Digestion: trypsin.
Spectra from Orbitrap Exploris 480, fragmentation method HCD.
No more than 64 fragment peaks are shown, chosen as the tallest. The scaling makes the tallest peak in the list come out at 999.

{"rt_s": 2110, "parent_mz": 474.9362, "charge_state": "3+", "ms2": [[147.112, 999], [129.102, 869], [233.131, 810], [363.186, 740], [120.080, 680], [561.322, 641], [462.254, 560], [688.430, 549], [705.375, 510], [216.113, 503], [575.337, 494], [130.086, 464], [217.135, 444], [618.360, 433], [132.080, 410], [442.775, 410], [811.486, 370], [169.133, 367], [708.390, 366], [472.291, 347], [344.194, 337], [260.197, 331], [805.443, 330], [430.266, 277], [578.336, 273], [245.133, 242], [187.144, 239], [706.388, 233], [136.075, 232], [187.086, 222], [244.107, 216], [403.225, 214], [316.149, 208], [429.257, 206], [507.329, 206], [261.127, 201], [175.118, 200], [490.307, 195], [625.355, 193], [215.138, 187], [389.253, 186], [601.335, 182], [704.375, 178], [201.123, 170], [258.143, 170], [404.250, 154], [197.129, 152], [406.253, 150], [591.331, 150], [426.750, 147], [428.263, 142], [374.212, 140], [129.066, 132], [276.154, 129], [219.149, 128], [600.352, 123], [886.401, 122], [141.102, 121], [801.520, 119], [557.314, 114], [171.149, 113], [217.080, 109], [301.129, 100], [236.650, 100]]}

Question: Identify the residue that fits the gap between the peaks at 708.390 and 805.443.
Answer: The gap is 97.053, which matches proline (P), residue mass 97.053.

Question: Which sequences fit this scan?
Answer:
1. KFLTQPFVVSEK	near certain

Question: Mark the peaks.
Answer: y1 +K = 147.112; y2 +E = 276.154; y3 +S = 363.186; y4 +V = 462.254; y5 +V = 561.322; y6 +F = 708.390; y7 +P = 805.443; y7++ = 403.225; b3 +KFL = 389.253; b5 +TQ = 618.360; y1-H2O = 129.102; y1-NH3 = 130.086; y2-H2O = 258.143; b4-H2O = 472.291; b4-H2O++ = 236.650; b5-H2O = 600.352; b5-NH3 = 601.335; int. VSE = 316.149; int. PFV = 344.194; F immonium = 120.080

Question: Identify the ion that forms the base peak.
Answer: Peak at m/z 147.112, assigned y1: the last residue (K), charge 1+.

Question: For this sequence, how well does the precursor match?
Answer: Theory gives m/z 474.9379; the error is then -3.6 ppm.

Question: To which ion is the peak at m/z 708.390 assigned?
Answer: The peak at m/z 708.390 comes from y6, that is, the last 6 residues (FVVSEK), charge 1+.

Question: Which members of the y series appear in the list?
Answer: y1, y2, y3, y4, y5, y6 and y7.